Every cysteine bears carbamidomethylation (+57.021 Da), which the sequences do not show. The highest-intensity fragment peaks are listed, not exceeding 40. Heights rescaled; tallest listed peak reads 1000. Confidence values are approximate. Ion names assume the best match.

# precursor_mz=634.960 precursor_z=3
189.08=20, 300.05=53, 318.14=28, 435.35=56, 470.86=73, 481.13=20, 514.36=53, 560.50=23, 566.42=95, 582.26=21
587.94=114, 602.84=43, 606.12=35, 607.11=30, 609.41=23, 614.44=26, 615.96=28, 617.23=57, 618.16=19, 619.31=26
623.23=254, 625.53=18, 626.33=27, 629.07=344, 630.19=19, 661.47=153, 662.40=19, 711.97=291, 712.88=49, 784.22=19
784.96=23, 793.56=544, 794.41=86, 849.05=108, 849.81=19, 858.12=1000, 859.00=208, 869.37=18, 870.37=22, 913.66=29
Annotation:
- 470.86: y8++
- 514.36: y9++
- 587.94: y10++
- 661.47: y11++
- 711.97: y12++
- 793.56: y13++
- 858.12: y14++
- 606.12: y15+++
- 189.08: b2
- 318.14: b3
- 582.26: b5
- 566.42: b10++
- 617.23: y5-H2O
- 849.05: y14-H2O++
- 300.05: b3-H2O
- 629.07: precursor-H2O+++
- 618.16: y5-H2O 13C
Match: STEYTFFSAPHHTYSK [high]
PTMs: none
Formula: C88H119N21O27
Matched intensity: 74%
Observed mass: 1901.858 Da
Order not fixed by the main ion series: A9-P10, H11-K16

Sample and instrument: Experimental condition: run type: standard; material: synthetic tryptic peptide pool. Mass spectrometer: Orbitrap Fusion ETD. Fragmentation method: CID. Fragments were measured at unit resolution, so match them within 0.5 m/z. Material: synthetic peptides.